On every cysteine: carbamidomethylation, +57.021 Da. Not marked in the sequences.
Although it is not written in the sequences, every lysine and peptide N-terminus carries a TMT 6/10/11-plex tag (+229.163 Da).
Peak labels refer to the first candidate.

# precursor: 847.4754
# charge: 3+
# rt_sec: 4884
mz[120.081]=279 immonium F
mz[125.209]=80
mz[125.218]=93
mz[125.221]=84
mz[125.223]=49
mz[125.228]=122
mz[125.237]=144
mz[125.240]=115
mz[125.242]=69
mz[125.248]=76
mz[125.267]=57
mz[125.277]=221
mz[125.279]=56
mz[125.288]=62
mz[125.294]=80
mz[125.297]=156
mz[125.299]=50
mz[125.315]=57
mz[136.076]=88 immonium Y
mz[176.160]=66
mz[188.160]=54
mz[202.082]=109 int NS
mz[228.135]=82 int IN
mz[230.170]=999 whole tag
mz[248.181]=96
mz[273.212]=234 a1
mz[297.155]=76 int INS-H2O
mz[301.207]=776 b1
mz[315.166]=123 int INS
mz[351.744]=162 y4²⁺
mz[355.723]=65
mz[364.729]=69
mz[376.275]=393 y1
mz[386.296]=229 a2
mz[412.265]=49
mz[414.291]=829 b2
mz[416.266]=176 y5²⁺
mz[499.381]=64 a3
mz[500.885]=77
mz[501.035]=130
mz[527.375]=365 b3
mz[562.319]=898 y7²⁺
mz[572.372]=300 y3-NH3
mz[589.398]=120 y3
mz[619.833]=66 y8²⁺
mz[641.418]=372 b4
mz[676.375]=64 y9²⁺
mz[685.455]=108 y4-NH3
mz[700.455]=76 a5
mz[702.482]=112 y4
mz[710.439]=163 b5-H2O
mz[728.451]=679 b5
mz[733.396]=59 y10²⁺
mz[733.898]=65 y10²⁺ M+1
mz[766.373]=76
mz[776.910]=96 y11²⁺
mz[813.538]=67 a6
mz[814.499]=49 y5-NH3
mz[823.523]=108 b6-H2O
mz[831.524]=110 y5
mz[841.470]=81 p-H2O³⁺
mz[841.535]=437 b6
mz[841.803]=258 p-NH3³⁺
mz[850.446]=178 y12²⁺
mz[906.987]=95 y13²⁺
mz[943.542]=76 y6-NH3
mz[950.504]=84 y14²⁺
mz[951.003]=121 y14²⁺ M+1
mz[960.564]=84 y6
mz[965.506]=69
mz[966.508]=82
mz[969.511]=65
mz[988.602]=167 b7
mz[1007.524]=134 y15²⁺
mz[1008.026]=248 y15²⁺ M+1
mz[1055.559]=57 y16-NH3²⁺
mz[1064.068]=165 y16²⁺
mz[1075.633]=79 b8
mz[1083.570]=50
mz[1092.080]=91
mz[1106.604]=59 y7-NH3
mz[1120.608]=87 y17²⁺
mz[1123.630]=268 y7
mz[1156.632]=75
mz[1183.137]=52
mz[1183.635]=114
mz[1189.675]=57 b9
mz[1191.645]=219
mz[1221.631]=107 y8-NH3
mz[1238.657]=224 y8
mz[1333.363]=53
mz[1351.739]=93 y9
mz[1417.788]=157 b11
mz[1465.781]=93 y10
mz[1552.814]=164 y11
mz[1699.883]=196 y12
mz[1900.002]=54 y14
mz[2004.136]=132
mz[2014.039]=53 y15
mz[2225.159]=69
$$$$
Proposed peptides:
1. AIINSIFSNLDYEEIGRK: 99%
Modified residues: only the fixed ones
Formula: C109[13C]8H188N26[15N]2O34
Error: -0.3 ppm
Matched intensity: 79%

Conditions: In terms of species, the sample is from Gadus morhua. The sample: material: liver. The peptides result from digestion with trypsin. Fragmentation was carried out by HCD, with Q Exactive as the instrument.